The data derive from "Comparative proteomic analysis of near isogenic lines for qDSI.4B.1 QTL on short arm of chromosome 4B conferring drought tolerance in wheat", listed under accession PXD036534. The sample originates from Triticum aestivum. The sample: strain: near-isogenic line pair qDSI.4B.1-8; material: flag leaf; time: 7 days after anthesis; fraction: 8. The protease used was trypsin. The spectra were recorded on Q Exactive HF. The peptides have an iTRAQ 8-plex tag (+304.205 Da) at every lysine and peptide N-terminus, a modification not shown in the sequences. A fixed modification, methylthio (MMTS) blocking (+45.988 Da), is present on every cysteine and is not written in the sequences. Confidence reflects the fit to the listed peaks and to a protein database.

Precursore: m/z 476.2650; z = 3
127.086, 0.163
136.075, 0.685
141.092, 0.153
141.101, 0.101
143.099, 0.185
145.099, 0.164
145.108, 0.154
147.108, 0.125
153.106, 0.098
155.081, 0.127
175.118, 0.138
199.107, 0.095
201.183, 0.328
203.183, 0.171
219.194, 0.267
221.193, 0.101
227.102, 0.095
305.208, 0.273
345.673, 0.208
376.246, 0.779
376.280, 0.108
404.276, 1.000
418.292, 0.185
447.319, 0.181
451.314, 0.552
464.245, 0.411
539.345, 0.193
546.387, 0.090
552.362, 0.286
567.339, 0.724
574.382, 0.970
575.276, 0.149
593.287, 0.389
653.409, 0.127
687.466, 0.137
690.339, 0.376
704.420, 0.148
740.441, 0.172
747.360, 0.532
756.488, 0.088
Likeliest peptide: VYLGPETTRS
Estimated probability: 99%
Other contenders: none close
PTMs: only the fixed ones
Chemical formula: C56[13C]7H103N16[15N]O20
Monoisotopic mass: 1425.7770 Da
Backbone bonds with an ion: 6 of 9
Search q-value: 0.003
Precursor neutral mass: 1425.773 Da
Peaks accounted for: 127.086 GP-28 internal, 136.075 imm Y, 155.081 GP internal, 199.107 PE-28 internal, 227.102 PE internal, 345.673 y6^2+, 404.276 b1, 464.245 y4, 539.345 a2, 567.339 b2, 575.276 y5-18, 593.287 y5, 690.339 y6, 747.360 y7